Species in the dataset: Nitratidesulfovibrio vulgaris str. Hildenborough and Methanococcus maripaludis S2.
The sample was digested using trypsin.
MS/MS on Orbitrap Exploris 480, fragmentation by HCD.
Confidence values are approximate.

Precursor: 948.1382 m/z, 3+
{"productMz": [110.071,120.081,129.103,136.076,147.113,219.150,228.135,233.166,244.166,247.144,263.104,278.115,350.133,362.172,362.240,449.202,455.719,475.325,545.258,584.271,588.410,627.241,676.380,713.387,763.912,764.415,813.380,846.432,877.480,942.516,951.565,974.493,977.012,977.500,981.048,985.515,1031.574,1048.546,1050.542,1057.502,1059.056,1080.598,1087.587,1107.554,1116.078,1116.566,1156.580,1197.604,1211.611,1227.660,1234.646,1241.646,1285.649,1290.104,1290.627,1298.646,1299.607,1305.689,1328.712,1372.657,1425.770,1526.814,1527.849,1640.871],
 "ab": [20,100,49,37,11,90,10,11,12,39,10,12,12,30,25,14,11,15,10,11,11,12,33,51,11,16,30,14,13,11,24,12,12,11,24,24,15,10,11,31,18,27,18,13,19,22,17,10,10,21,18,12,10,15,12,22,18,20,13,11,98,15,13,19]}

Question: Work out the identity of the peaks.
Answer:
* 147.113 = y1
* 362.240 = y3
* 475.325 = y4
* 588.410 = y5
* 951.565 = y8
* 1080.598 = y9
* 1227.660 = y10
* 1328.712 = y11
* 1425.770 = y12
* 713.387 = y12^2+
* 1526.814 = y13
* 763.912 = y13^2+
* 1640.871 = y14
* 877.480 = y15^2+
* 985.515 = y17^2+
* 1059.056 = y18^2+
* 1116.078 = y19^2+
* 1197.604 = y20^2+
* 1298.646 = y22^2+
* 247.144 = b2
* 362.172 = b3
* 449.202 = b4
* 129.103 = y1-H2O
* 977.012 = y17-NH3^2+
* 1050.542 = y18-NH3^2+
* 1107.554 = y19-NH3^2+
* 1290.104 = y22-NH3^2+
* 219.150 = a2
* 228.135 = int(IN)
* 263.104 = int(FD)
* 278.115 = int(YN)
* 120.081 = immonium F
* 136.076 = immonium Y
* 764.415 = y13^2+ iso1

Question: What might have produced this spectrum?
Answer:
#1 VFDSYNFSEINTPTFESFELLSKK (confident, 99%)
Probably co-isolated: ISYGGIAFLQSVDVSPSR [z=2] - y8 846.432, y9 974.493, y11 1234.646, y12 1305.689